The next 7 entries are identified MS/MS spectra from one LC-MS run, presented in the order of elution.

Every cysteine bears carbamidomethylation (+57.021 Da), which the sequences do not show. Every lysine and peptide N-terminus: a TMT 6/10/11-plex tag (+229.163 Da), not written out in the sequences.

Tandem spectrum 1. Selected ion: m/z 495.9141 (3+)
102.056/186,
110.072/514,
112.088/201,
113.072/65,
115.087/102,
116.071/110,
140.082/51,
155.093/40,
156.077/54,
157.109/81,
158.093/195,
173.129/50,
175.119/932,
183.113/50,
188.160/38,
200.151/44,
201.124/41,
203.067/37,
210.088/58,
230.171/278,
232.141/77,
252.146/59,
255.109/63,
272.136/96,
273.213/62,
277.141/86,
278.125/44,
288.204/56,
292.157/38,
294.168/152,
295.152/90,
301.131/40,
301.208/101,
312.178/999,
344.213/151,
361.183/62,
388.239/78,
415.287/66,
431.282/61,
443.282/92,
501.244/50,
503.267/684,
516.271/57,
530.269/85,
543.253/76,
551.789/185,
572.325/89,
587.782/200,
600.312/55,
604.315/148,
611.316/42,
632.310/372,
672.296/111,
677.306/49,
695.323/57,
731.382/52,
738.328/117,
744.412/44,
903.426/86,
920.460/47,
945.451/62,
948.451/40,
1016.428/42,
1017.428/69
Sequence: ASDEVGDRDHR (very high, 99%)
Error: +2.3 ppm | Species: Mus musculus
Marked peaks: {"E immonium": 102.056, "H immonium": 110.072, "R-NH3 immonium": 112.088, "y1-H2O": 157.109, "y1-NH3": 158.093, "y1": 175.119, "int SD": 203.067, "tag ion": 230.171, "int DR": 272.136, "a1": 273.213, "y4++": 292.157, "y2-H2O": 294.168, "y2-NH3": 295.152, "b1": 301.208, "y2": 312.178, "b2": 388.239, "b3": 503.267, "b8++": 530.269, "b9++": 587.782, "a4": 604.315, "b4": 632.310, "b5": 731.382, "y6-NH3": 738.328, "b7": 903.426}

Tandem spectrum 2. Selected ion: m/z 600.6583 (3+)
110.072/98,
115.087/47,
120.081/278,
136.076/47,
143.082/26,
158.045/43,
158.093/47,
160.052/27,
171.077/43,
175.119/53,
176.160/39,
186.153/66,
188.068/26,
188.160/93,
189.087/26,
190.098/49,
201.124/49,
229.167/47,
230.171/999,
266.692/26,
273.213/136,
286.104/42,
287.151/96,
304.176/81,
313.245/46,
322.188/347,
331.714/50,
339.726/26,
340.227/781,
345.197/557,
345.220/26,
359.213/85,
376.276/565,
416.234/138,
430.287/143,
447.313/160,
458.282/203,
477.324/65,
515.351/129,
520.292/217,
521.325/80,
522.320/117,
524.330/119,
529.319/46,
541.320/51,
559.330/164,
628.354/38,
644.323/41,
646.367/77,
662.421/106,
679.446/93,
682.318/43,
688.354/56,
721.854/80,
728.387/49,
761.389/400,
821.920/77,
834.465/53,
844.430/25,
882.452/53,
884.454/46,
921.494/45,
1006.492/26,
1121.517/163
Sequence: DITSDTSGDFRK (very high, 99%)
Error: +3.5 ppm | Species: Mus musculus
Marked peaks: {"F immonium": 120.081, "int TS-H2O": 171.077, "int TS": 189.087, "tag ion": 230.171, "y2++": 266.692, "int FR": 304.176, "y3-NH3++": 331.714, "y3++": 340.227, "b1": 345.197, "y1": 376.276, "a2": 430.287, "b2": 458.282, "y2-NH3": 515.351, "y7++": 520.292, "b3-H2O": 541.320, "b3": 559.330, "b4-H2O": 628.354, "b4": 646.367, "y3-NH3": 662.421, "y3": 679.446, "y11++": 728.387, "b5": 761.389, "y5-NH3": 834.465, "b6-H2O": 844.430, "y6-NH3": 921.494, "b8": 1006.492, "b9": 1121.517}

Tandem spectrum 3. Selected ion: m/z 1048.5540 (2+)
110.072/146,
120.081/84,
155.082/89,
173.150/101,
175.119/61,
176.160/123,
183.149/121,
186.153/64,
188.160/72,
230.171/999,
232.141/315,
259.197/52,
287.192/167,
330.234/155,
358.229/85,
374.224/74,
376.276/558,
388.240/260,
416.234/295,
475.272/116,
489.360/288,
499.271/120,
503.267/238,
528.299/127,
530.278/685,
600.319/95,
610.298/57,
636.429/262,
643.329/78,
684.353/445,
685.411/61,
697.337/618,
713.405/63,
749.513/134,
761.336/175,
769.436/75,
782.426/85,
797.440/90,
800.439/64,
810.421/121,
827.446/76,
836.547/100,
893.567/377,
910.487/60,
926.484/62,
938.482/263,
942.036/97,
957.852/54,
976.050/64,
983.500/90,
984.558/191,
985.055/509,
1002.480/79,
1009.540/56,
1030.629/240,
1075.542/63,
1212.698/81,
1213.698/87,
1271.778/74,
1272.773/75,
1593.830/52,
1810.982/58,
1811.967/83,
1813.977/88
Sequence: GEM[+15.9949]M[+15.9949]DLQHGSLFLK (very high, 99%)
Error: +4.1 ppm | Species: Mus musculus
Marked peaks: {"H immonium": 110.072, "F immonium": 120.081, "tag ion": 230.171, "a1": 259.197, "b1": 287.192, "y1": 376.276, "a2": 388.240, "b2": 416.234, "y2": 489.360, "b3-CH4SO": 499.271, "y3": 636.429, "y4": 749.513, "b5-CH4SO": 761.336, "y5": 836.547, "y6": 893.567, "b7-CH4SO": 1002.480, "y7": 1030.629, "y9": 1271.778, "y9 M+1": 1272.773}

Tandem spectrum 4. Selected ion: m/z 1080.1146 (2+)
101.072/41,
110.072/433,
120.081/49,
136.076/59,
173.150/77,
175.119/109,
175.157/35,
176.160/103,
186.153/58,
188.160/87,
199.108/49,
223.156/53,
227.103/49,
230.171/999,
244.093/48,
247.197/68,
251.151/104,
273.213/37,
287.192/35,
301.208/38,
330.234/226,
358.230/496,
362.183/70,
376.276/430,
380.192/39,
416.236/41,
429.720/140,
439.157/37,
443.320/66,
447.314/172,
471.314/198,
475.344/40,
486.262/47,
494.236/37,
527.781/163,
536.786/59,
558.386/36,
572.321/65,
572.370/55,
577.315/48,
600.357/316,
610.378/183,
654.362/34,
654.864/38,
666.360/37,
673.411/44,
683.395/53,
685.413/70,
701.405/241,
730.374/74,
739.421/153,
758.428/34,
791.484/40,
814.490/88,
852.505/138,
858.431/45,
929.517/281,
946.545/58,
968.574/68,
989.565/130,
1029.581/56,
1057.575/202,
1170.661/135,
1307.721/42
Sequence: QLETIDQLHLEYAK (very high, 99%)
Error: +4.9 ppm | Species: Mus musculus
Marked peaks: {"Q immonium": 101.072, "H immonium": 110.072, "Y immonium": 136.076, "int LH-CO": 223.156, "tag ion": 230.171, "int DQ": 244.093, "int LH": 251.151, "a1": 330.234, "b1": 358.230, "int HLE-H2O": 362.183, "y1": 376.276, "int HLE": 380.192, "a2": 443.320, "y2": 447.314, "b2": 471.314, "int DQLH": 494.236, "b3": 600.357, "y3": 610.378, "b9++": 654.362, "b9++ M+1": 654.864, "a4": 673.411, "b4-H2O": 683.395, "b4": 701.405, "y4": 739.421, "b5": 814.490, "y5": 852.505, "b6": 929.517, "y6": 989.565, "a7": 1029.581, "b7": 1057.575, "b8": 1170.661, "b9": 1307.721}

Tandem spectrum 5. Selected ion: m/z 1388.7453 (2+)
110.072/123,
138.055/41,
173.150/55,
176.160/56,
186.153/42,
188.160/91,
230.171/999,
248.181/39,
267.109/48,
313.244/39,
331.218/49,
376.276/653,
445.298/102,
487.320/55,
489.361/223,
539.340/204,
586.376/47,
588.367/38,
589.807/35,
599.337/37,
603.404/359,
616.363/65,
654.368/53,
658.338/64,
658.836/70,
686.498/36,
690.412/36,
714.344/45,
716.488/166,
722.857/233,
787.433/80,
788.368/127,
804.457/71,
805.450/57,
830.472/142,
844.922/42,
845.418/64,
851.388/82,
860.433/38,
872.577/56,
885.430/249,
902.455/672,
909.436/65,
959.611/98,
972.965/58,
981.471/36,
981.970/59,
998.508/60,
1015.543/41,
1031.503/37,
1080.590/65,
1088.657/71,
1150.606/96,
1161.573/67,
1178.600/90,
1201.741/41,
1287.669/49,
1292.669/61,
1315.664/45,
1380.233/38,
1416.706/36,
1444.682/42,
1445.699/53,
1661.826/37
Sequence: TREGNDLYHEMIESGVINLK (very high, 99%)
Error: +4.7 ppm | Species: Mus musculus
Marked peaks: {"H immonium": 110.072, "tag ion": 230.171, "int HE": 267.109, "b1": 331.218, "y1": 376.276, "b2": 487.320, "y2": 489.361, "y3-NH3": 586.376, "a3": 588.367, "b3-NH3": 599.337, "y3": 603.404, "b3": 616.363, "b10-NH3++": 714.344, "y4": 716.488, "b10++": 722.857, "b5": 787.433, "b11++": 788.368, "b12++": 844.922, "b12++ M+1": 845.418, "y6": 872.577, "b6-NH3": 885.430, "b6": 902.455, "b13++": 909.436, "y7": 959.611, "b15-NH3++": 972.965, "b15++": 981.471, "b15++ M+1": 981.970, "b7-NH3": 998.508, "b7": 1015.543, "y8": 1088.657, "a8": 1150.606, "b8-NH3": 1161.573, "b8": 1178.600, "y9": 1201.741, "a9": 1287.669, "b9": 1315.664, "precursor-NH3++": 1380.233}

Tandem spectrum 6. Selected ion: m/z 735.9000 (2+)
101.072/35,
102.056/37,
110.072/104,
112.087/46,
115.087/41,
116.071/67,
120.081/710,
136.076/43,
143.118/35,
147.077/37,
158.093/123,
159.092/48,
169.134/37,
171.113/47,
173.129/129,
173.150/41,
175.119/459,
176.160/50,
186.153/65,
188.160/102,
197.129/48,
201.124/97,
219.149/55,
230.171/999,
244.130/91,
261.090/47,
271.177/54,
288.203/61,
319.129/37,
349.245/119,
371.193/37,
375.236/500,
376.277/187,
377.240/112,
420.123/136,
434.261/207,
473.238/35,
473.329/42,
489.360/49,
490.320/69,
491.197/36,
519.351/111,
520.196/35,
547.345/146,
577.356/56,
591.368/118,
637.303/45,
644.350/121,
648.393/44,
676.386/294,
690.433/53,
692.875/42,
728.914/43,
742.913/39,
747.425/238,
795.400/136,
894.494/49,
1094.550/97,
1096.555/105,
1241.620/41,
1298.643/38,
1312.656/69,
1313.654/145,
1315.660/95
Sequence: FGLEAFSDSLR (very high, 99%)
Error: +9.3 ppm | Species: Mus musculus
Marked peaks: {"E immonium": 102.056, "R-NH3 immonium": 112.087, "F immonium": 120.081, "int GL-CO": 143.118, "y1-NH3": 158.093, "int GL": 171.113, "int SL-CO": 173.129, "y1": 175.119, "int SL": 201.124, "tag ion": 230.171, "y2-NH3": 271.177, "y2": 288.203, "a1": 349.245, "int GLEA": 371.193, "y3": 375.236, "b1": 377.240, "b2": 434.261, "y4-NH3": 473.238, "a3": 519.351, "b3": 547.345, "a4": 648.393, "b4": 676.386, "b5": 747.425, "y7": 795.400, "b6": 894.494, "y10": 1094.550, "b8": 1096.555}

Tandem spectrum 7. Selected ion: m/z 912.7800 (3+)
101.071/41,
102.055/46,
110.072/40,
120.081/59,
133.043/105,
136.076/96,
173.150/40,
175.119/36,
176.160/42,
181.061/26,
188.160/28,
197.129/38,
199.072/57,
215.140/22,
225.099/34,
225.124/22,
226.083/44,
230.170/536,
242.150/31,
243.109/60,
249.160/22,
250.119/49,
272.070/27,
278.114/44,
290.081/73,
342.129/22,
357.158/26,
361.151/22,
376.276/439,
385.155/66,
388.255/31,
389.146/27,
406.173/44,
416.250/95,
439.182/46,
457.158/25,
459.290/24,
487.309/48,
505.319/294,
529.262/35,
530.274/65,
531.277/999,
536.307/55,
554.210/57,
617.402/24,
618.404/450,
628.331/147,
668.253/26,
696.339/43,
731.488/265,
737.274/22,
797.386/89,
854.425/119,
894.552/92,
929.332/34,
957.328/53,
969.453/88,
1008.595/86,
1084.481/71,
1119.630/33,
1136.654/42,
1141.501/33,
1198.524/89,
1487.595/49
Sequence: WDPPEDDGGCEIQNYILEK (very high, 99%)
Error: +1.0 ppm | Species: Mus musculus
Marked peaks: {"Q immonium": 101.071, "E immonium": 102.055, "C(cam) immonium": 133.043, "Y immonium": 136.076, "tag ion": 230.170, "int IQ": 242.150, "int QN": 243.109, "int NY-CO": 250.119, "int CE-H2O": 272.070, "int NY": 278.114, "int CE": 290.081, "int PED": 342.129, "y1": 376.276, "a1": 388.255, "int QNY": 406.173, "b1": 416.250, "int DPPE": 439.182, "int PEDD": 457.158, "y2-H2O": 487.309, "y2": 505.319, "b2": 531.277, "int PPEDD": 554.210, "y3": 618.404, "b3": 628.331, "y4": 731.488, "b5": 854.425, "y5": 894.552, "b6": 969.453, "y6": 1008.595, "b7": 1084.481, "y7-NH3": 1119.630, "y7": 1136.654, "b8": 1141.501, "b9": 1198.524, "b11": 1487.595}

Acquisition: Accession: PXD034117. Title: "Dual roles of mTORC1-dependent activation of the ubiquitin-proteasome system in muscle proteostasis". Species of origin: Mus musculus. Proteomics of mouse muscle with chronic mTORC1 stimulation through muscle-specific Tsc1 deletion, with or without PKB/Akt stimulation, compared with controls. The study tests how mTORC1 drives ubiquitin-proteasome system stimulation and muscle atrophy. The sample: material: skeletal muscle. Proteolytic enzyme: trypsin. For these measurements the instrument was Q Exactive HF.